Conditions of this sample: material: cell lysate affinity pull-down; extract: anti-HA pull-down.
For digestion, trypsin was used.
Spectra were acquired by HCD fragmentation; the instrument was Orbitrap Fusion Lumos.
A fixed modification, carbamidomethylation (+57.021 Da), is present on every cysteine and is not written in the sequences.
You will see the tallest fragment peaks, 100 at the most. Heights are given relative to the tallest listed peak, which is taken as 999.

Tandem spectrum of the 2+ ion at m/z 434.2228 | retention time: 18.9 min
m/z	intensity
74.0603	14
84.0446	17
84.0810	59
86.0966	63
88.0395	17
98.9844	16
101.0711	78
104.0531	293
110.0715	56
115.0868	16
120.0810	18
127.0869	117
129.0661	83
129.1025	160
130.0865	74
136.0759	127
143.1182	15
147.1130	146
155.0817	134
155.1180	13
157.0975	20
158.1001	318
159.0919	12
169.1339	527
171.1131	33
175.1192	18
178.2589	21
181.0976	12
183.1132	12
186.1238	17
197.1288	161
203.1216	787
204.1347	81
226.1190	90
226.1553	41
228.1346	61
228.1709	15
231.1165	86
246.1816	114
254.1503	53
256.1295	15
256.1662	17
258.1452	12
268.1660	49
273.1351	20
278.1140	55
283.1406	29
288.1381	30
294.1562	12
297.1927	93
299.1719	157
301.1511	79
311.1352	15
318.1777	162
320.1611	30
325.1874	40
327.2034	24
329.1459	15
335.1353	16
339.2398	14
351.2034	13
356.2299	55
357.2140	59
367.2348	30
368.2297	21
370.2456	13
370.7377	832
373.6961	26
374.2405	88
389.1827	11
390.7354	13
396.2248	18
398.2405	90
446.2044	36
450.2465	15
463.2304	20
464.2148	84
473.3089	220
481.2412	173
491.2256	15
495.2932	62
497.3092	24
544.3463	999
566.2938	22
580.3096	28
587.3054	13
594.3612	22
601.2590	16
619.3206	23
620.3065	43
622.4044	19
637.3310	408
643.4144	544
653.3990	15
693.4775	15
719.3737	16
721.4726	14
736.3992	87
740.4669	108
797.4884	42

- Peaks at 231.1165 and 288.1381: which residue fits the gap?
  The spacing of 57.0216 matches glycine (G), whose residue mass is 57.0215.

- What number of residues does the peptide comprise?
  8 amino acid residues.

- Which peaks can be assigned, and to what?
  203.1216 -> a2, 637.3310 -> y6, 104.0531 -> immonium M, 481.2412 -> y4, 318.1777 -> y3, 129.1025 -> y1-H2O, 147.1130 -> y1, 136.0759 -> immonium Y, 736.3992 -> y7, 231.1165 -> b2, 464.2148 -> y4-NH3, 204.1347 -> y2, 301.1511 -> y3-NH3, 130.0865 -> y1-NH3, 84.0810 -> immonium K-NH3, 620.3065 -> y6-NH3, 320.1611 -> int(GVY), 288.1381 -> b3, 580.3096 -> y5, 463.2304 -> y4-H2O, 186.1238 -> y2-H2O, 256.1662 -> int(VGV), 335.1353 -> int(YNG), 719.3737 -> y7-NH3

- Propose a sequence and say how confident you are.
  MVGVYNGK
How sure: confident, 99%